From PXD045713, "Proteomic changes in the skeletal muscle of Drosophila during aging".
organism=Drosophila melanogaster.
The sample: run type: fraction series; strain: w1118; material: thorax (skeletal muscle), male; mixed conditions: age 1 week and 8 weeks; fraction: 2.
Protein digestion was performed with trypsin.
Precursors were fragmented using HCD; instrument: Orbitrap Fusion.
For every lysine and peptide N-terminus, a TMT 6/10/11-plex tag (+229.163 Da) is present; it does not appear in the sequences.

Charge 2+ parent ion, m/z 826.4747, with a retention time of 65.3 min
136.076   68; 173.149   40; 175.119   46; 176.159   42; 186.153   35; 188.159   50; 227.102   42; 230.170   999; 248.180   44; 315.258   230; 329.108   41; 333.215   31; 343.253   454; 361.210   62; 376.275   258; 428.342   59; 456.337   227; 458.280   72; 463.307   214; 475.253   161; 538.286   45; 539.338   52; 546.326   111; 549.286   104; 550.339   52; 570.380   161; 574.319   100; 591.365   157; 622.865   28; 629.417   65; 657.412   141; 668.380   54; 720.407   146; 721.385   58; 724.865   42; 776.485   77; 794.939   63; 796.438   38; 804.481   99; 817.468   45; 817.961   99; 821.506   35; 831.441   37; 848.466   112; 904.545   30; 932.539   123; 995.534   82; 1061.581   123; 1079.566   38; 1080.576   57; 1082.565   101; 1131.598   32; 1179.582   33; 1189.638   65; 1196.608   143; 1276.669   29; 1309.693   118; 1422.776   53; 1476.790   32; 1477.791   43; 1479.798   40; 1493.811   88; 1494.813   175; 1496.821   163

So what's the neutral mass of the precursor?
Mass (neutral) 1650.935 Da, computed as (m/z − 1.00728) × 2.

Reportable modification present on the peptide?
None to report.

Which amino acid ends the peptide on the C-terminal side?
Lysine, written K.

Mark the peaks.
tag ion at 230.17, a_1 at 315.26, b_1 at 343.25, y_1 at 376.28, a_2 at 428.34, b_2 at 456.34, y_2 at 463.31, b_3 at 570.38, y_3 at 591.37, a_4 at 629.42, b_4 at 657.41, y_4 at 720.41, a_5 at 776.49, b_5 at 804.48, precursor-H2O++ at 817.47, precursor-NH3++ at 817.96, y_5-NH3 at 831.44, y_5 at 848.47, a_6 at 904.55, b_6 at 932.54, y_6 at 995.53, b_7 at 1061.58, y_7 at 1082.57, y_8-NH3 at 1179.58, b_8 at 1189.64, y_8 at 1196.61, b_9 at 1276.67, y_9 at 1309.69

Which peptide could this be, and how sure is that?
LINSFQEQSK
Match confidence: 99%

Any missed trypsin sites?
None present.